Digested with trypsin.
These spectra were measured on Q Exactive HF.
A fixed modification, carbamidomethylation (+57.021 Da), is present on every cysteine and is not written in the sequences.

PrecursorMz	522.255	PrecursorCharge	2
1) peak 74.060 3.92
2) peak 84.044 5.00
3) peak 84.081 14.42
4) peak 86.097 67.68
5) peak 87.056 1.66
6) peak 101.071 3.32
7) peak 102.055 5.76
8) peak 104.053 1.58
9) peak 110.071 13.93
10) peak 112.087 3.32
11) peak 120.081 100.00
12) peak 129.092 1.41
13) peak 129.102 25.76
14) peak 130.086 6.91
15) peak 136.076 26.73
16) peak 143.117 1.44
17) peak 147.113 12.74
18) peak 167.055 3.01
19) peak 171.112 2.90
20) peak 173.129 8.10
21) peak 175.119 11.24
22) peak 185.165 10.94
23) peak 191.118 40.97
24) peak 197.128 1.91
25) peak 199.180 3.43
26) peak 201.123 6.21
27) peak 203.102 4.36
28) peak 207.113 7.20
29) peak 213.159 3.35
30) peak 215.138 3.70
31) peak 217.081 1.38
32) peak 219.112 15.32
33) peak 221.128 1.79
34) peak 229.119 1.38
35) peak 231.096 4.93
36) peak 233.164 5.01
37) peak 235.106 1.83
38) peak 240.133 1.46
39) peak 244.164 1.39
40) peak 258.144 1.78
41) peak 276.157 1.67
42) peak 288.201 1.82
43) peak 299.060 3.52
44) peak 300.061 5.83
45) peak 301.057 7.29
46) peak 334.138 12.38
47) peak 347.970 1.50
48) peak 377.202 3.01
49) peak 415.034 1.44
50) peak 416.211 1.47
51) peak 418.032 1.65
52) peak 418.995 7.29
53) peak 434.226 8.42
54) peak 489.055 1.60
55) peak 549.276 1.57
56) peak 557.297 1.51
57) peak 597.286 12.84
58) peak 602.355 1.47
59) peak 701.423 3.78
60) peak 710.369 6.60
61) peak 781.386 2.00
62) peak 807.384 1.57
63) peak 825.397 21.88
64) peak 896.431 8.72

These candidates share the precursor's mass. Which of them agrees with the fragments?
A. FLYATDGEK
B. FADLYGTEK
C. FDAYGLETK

B (FADLYGTEK).

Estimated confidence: very strong
Marked peaks:
ion	m/z
y1+	147.113
y2+	276.157
y3+	377.202
y4+	434.226
y5+	597.286
y6+	710.369
y7+	825.397
y8+	896.431
b2+	219.112
b3+	334.138
y1-H2O+	129.102
y1-NH3+	130.086
y2-H2O+	258.144
y4-H2O+	416.211
y7-H2O+	807.384
a2+	191.118
int DL-CO	201.123
int TE-CO	203.102
int DL	229.119
int TE	231.096
Imm-T	74.060
Imm-E-H2O	84.044
Imm-K-NH3	84.081
Imm-L/I	86.097
Imm-E	102.055
Imm-F	120.081
Imm-Y	136.076